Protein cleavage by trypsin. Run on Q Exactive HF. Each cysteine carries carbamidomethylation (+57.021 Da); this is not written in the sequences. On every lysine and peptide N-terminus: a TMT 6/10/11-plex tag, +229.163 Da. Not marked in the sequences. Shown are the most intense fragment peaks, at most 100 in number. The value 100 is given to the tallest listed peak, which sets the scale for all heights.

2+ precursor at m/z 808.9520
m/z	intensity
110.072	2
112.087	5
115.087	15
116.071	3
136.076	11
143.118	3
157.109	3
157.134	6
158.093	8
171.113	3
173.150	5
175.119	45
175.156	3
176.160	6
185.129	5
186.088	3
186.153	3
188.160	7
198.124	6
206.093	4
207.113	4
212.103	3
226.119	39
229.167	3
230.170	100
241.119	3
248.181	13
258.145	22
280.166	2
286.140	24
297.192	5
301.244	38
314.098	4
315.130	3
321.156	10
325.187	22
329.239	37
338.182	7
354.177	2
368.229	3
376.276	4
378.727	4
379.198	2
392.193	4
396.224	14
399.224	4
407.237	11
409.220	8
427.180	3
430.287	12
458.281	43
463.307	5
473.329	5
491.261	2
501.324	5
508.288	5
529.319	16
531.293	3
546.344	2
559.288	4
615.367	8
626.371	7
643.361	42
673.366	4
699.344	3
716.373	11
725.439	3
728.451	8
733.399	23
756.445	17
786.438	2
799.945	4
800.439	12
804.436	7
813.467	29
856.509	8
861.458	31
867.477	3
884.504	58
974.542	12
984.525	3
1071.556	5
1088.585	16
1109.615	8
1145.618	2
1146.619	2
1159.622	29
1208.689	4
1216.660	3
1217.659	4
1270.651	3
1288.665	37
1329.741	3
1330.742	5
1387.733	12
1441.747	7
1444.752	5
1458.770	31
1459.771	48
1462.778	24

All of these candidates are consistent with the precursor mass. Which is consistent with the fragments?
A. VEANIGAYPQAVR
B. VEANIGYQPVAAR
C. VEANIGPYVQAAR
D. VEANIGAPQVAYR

Answer: D, VEANIGAPQVAYR. How many b and y ions match? 15 for A, 13 for B, 13 for C and 20 for D.

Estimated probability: 99%
Explained peaks:
imm R-NH3	112.087
imm Y	136.076
internal-IG-CO	143.118
y1-H2O	157.109
y1-NH3	158.093
internal-IG	171.113
y1	175.119
internal-AN	186.088
internal-PQ-CO	198.124
internal-PQ	226.119
whole tag	230.170
a1	301.244
internal-EAN	315.130
y2-NH3	321.156
internal-PQV	325.187
b1	329.239
y2	338.182
internal-GAPQ	354.177
y3-NH3	392.193
internal-APQV	396.224
y3	409.220
a2	430.287
b2	458.281
y4-NH3	491.261
a3	501.324
y4	508.288
b3	529.319
internal-PQVAY	559.288
a4	615.367
b4	643.361
y6-NH3	716.373
a5	728.451
y6	733.399
b5	756.445
precursor-H2O^2+	799.945
precursor-NH3^2+	800.439
y7	804.436
b6	813.467
a7	856.509
y8	861.458
b7-NH3	867.477
b7	884.504
y9	974.542
y10-NH3	1071.556
y10	1088.585
b9	1109.615
y11	1159.622
b10	1208.689
y12-H2O	1270.651
y12	1288.665